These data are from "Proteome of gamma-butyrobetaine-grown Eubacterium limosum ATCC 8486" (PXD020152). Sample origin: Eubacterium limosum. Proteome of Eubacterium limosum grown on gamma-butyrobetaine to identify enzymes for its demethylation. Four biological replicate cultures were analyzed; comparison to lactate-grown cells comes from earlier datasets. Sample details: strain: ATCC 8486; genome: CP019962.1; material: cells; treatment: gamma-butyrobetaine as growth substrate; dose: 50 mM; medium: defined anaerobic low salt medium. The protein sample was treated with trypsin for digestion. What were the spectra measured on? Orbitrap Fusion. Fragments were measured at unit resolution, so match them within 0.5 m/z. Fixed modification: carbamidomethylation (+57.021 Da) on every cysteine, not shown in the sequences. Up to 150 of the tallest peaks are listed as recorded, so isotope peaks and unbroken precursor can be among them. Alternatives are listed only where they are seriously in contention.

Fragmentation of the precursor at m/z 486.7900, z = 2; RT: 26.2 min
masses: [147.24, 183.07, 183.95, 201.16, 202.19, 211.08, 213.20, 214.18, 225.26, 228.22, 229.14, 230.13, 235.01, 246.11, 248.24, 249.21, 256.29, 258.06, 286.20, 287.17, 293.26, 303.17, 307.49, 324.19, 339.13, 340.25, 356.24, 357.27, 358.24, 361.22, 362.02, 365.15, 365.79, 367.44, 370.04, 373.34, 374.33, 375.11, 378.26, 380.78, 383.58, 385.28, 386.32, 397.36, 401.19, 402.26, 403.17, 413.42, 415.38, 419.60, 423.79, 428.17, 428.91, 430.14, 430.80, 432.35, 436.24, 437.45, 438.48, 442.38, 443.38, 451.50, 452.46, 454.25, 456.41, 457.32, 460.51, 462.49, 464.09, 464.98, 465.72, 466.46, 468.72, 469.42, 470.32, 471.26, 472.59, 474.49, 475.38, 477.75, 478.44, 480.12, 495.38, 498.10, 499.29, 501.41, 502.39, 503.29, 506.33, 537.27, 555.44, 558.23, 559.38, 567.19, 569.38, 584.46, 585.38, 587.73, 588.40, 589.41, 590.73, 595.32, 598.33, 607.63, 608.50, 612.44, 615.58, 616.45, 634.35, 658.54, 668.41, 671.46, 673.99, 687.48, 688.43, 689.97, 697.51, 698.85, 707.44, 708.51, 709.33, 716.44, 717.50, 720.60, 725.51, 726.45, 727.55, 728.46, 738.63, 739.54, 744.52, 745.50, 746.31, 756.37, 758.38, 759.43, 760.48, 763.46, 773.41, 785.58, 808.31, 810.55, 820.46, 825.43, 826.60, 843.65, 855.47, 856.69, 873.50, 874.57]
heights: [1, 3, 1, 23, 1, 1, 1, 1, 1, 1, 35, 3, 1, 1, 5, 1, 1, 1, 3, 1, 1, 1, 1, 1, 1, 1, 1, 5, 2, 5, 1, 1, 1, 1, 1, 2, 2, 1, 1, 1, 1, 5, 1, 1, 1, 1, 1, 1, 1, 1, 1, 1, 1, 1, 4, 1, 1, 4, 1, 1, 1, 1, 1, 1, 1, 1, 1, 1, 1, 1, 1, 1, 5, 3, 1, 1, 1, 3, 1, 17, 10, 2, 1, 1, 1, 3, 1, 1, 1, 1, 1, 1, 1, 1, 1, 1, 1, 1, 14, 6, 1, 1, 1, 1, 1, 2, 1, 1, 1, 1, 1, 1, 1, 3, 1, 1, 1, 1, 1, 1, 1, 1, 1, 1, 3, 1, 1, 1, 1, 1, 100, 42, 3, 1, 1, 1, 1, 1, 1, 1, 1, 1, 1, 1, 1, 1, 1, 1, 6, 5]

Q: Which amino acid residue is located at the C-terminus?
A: Residue: lysine (K).

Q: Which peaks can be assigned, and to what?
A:
m/z 248.24: y2
m/z 361.22: y3
m/z 474.49: y4
m/z 588.40: y5
m/z 687.48: y6
m/z 744.52: y7
m/z 873.50: y8
m/z 437.45: y8++
m/z 229.14: b2
m/z 286.20: b3
m/z 385.28: b4
m/z 725.51: b7
m/z 201.16: a2
m/z 357.27: a4
m/z 477.75: parent-H2O++
m/z 386.32: b4 iso1
m/z 475.38: y4 iso1
m/z 589.41: y5 iso1
m/z 688.43: y6 iso1
m/z 726.45: b7 iso1
m/z 745.50: y7 iso1

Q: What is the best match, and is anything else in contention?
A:
  VEGVNILTK (high)

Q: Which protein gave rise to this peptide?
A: Large ribosomal subunit protein uL24 (rplX, A0A0U3FSJ0), residues 39 to 47.

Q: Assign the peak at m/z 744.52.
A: Ion y7 is the peak at m/z 744.52: the last 7 residues (GVNILTK), charge 1+.

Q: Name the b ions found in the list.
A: b2, b3, b4 and b7.